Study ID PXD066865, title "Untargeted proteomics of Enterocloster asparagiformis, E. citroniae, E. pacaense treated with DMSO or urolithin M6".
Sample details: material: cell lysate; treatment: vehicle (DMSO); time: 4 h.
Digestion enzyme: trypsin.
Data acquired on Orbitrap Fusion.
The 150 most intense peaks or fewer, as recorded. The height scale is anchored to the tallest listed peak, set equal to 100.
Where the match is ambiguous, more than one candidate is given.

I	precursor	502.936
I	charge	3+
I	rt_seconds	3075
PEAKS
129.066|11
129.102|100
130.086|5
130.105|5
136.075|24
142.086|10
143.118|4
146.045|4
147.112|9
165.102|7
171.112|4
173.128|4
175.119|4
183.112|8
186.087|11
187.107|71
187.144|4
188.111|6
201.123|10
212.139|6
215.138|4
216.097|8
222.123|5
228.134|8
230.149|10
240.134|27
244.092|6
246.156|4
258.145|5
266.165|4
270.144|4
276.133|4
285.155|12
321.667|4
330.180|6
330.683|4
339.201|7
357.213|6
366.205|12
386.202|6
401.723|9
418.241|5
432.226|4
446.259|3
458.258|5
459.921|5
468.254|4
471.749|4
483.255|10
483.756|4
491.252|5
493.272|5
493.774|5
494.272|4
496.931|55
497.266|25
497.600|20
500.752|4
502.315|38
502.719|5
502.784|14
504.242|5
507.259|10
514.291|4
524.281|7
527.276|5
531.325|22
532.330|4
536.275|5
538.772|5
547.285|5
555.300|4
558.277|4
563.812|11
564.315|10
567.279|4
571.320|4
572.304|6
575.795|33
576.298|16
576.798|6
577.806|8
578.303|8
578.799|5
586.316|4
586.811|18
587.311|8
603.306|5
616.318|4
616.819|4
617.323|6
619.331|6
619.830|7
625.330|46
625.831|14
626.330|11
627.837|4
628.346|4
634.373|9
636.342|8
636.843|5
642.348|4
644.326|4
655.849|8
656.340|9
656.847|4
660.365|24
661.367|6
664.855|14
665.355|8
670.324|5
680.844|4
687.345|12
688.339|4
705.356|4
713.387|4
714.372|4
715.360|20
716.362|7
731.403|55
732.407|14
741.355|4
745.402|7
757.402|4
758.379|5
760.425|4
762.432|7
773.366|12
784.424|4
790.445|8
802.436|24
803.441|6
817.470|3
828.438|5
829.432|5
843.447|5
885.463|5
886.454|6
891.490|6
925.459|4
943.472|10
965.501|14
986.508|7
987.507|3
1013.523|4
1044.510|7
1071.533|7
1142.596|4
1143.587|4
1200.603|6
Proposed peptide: EKVGQYAAEIRDK
Estimated confidence: 0.99
Other candidates: -
Mods: none; Calculated mass: 1505.7838 Da; Matched intensity: 52%; Order taken from the database: R11-D12
Ion assignments:
y1-H2O 129.102
prec-H2O+++ 496.931
y6 731.403
y11++ 625.330
y10++ 575.795
b2-H2O 240.134
prec-H2O+++ iso1 497.266
y7 802.436
Y immonium 136.075
y5 660.365
y4 531.325
prec-H2O+++ iso2 497.600
y10++ iso1 576.298
y8 965.501
y6 iso1 732.407
y11++ iso1 625.831
int. VGQ 285.155
y6++ 366.205
b6-H2O 687.345
y11++ iso2 626.330
int. GQ 186.087
y8++ 483.255
a2 230.149
y1 147.112
y7++ 401.723
b5-H2O 524.281
b3-H2O 339.201
y10++ iso2 576.798
y7 iso1 803.441
b3 357.213
y5 iso1 661.367
y11-NH3++ iso1 617.323
y1-NH3 130.086
b7-H2O 758.379
y1-H2O iso1 130.105
b2 258.145
y9++ 547.285
b10-H2O++ 536.275
y9-NH3++ 538.772
y3 418.241
y12+++ 459.921
y11-NH3++ 616.819
b6 705.356
y4++ 266.165
y10-NH3++ 567.279
b12++ 680.844
y11-H2O++ 616.318
y6-H2O 713.387
y4 iso1 532.330
y8++ iso1 483.756
y6-NH3 714.372
y7-H2O 784.424